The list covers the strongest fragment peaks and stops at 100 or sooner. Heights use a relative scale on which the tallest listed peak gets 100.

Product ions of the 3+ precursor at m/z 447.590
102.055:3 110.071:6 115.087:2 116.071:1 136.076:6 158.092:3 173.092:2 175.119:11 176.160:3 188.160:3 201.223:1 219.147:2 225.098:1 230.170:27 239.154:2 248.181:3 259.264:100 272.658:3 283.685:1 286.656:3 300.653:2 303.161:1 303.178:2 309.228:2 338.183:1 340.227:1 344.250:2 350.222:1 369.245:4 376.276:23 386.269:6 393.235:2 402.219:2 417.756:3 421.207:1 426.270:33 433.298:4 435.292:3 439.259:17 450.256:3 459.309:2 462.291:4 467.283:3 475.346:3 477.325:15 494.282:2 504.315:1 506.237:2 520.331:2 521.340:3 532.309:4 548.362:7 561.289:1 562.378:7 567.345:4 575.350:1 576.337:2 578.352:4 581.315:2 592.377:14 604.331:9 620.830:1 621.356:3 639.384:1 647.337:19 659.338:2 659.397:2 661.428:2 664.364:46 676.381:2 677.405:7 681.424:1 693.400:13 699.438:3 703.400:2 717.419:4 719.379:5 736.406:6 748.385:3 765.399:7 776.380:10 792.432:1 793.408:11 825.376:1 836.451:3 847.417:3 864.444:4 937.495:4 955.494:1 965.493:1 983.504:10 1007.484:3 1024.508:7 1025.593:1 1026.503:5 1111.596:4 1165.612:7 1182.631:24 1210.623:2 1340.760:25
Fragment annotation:
y(1)+	376.276
y(2)+	477.325
y(3)+	548.362
y(4)+	677.405
y(5)+	792.432
y(6)+	955.494
b(1)+	386.269
b(3)+	664.364
b(4)+	793.408
b(5)+	864.444
b(6)+	965.493
y(2)-H2O+	459.309
y(4)-H2O+	659.397
b(2)-NH3+	532.309
b(3)-NH3+	647.337
b(4)-NH3+	776.380
b(5)-NH3+	847.417
a(2)+	521.340
a(5)+	836.451
a(6)+	937.495
precursor+	1340.760
E immonium	102.055
Y immonium	136.076
tag ion	230.170
Top hit: [+229.1629]-RYDEATK[+229.1629]
P(correct): 0.99
Explained intensity: 36%
Bond coverage: 6 of 6
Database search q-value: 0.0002
From protein: Aspartyl/glutamyl-tRNA(Asn/Gln) amidotransferase subunit B (gatB, O30509)
Location: 248-254
Order taken from the database: none

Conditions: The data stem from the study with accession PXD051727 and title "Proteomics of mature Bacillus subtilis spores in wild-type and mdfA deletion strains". The sample under study is from Bacillus subtilis PY79. Conditions of this sample: strain: PY79; material: mature spores; extract: high pH reversed-phase peptide fraction; fraction: 2. Proteins were subjected to digestion with trypsin. Acquired on Orbitrap Fusion.